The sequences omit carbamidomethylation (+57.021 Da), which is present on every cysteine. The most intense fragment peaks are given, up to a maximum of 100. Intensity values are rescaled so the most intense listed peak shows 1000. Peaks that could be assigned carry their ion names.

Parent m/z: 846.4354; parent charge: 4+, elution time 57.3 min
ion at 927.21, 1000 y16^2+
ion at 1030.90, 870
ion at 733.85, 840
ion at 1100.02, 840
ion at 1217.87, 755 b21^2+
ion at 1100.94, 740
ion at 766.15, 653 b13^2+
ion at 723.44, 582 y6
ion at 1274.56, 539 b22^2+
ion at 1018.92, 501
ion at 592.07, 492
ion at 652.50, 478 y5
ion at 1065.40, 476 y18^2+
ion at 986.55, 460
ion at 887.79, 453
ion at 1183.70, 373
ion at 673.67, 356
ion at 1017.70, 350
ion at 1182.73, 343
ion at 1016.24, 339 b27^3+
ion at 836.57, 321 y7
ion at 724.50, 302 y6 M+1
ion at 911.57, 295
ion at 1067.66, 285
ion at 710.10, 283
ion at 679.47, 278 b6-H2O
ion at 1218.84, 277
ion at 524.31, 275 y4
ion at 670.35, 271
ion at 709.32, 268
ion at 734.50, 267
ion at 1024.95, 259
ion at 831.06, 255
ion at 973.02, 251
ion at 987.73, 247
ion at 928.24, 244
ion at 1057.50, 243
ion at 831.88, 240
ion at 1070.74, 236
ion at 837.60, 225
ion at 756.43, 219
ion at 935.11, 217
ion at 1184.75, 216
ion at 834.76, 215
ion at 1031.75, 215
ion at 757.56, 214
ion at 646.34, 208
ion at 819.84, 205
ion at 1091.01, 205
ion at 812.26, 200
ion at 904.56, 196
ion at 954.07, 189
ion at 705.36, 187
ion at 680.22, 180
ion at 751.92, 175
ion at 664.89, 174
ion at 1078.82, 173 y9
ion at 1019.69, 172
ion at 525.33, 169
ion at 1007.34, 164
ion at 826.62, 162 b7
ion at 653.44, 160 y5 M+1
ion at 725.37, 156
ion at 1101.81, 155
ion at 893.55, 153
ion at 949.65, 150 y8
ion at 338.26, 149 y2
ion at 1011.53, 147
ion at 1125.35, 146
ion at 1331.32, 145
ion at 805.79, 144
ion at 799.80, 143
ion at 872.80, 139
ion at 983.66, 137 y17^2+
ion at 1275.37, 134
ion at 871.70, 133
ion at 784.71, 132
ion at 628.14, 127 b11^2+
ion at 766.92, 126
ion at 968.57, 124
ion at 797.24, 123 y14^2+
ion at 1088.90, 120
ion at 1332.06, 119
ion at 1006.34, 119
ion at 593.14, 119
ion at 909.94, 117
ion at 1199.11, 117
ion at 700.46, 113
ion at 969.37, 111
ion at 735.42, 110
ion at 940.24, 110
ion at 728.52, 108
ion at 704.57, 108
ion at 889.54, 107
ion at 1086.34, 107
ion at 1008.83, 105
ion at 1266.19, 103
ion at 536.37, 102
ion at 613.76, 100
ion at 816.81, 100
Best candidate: VLLNKEESVELYLPYRDAN(+0.98)GELLAQGEYR, 75%; or VLLNKEESVELYLPYR(+0.98)DANGELLAQGEYR, 15%
Protein: Uncharacterized protein (Tb07.13M20.300, Q57YB5)
Residues: 758-786
Taxon: Trypanosoma brucei

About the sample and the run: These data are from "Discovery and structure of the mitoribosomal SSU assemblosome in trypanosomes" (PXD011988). The analysed material came from Trypanosoma brucei brucei TREU927. The sample: strain: TREU927; material: affinity-purified mitoribosomal small subunit assembly intermediate. The enzyme used for digestion was trypsin. The instrument was LTQ Orbitrap Elite. Low-resolution MS/MS; allow 0.5 m/z on fragment masses.